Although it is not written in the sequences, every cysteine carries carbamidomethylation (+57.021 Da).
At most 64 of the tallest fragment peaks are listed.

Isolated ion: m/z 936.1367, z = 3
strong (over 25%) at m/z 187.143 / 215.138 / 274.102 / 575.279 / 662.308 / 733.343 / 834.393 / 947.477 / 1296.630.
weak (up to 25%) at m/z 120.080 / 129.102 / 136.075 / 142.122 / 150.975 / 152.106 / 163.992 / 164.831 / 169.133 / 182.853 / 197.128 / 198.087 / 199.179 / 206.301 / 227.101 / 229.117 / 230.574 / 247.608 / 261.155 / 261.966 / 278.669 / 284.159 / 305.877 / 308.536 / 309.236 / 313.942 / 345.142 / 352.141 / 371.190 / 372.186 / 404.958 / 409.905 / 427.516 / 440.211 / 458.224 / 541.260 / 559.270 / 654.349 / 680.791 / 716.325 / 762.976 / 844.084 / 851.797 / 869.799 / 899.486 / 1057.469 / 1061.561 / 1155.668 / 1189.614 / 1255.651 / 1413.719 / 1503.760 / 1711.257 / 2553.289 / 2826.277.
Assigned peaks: y2 261.155, y5 575.279, y6 662.308, y7 733.343, y8 834.393, y9 947.477, y24 2+ 1296.630, b2 215.138, y1-H2O 129.102, y3-NH3 372.186, y7-NH3 716.325, b2-H2O 197.128, b3-H2O 284.159, b4-H2O 371.190, b5-H2O 458.224, b6-H2O 559.270, a2 187.143, internal PE 227.101, internal EV 229.117, internal SGE 274.102, internal ASGE 345.142
Ranked matches:
1. LTSSSTIEESPEKEVEILTASGEQNK | good
Formula: C117H196N30O49
Calculated monoisotopic mass: 2805.3767 Da
Matched intensity: 62%
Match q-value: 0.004
Source protein: Uncharacterized protein ANR2 (ANR2, P36090)
Species: Saccharomyces cerevisiae
Measured neutral mass: 2805.388 Da
Order not fixed by the main ion series: L1-T2, S3-I17, G22-Q24, N25-K26

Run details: This one is from Saccharomyces cerevisiae. The sample: strain: BY4742 derivative; material: purified oligosaccharyltransferase complex; genotype: OST3 complex only (ost6 deletion, OST3 overexpression, OST4-1D4 tag); extract: tryptic peptides, EndoH deglycosylated. The sample was digested using trypsin. How were the spectra acquired? On Q Exactive, using HCD.